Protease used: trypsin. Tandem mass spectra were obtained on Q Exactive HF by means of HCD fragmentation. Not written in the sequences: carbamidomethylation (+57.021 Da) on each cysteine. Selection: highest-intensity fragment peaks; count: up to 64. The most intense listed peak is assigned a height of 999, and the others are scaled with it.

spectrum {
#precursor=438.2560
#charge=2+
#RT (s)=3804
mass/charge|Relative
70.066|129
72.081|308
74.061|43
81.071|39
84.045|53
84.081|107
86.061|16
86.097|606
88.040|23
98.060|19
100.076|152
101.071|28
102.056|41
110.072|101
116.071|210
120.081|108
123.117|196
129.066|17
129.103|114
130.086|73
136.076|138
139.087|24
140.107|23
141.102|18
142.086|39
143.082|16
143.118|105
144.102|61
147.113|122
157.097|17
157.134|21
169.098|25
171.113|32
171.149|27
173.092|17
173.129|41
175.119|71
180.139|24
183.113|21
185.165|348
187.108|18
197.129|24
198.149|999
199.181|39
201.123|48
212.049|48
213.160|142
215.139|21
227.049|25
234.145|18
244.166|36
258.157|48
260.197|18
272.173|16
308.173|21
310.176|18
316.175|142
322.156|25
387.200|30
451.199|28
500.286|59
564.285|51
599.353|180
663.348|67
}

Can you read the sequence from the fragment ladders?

The precursor ion at m/z 438.2560 carries charge 2+, so its neutral mass is 874.497 Da.

y series, reading in from the C-terminus, initial value water plus a proton (19.018):
y1 175.119: +156.101 = R
y2 322.156: +147.037 = M(+15.99)
y3 451.199: +129.043 = E
y4 564.285: +113.086 = L/I
y5 663.348: +99.063 = V
What is left from the last y ion to MH+: 212.16 = possibly L/I + V (order not shown)

These singly charged ions give only part of the sequence: (212.16 Da)VLEM[Oxidation]R. Leu and Ile weigh the same, so both are written L.

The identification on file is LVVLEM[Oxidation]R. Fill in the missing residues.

LV weighs 212.152, for the gap of 212.16.
Peptide mass: 874.495 Da (calculated).

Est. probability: 0.99
Fragment ions: V immonium = 72.081 | E-H2O immonium = 84.045 | L/I immonium = 86.097 | E immonium = 102.056 | y1 = 175.119 | a2 = 185.165 | b2 = 213.160 | y2-CH4SO = 258.157 | y2 = 322.156 | y3-CH4SO = 387.200 | y3 = 451.199 | y4-CH4SO = 500.286 | y4 = 564.285 | y5-CH4SO = 599.353 | y5 = 663.348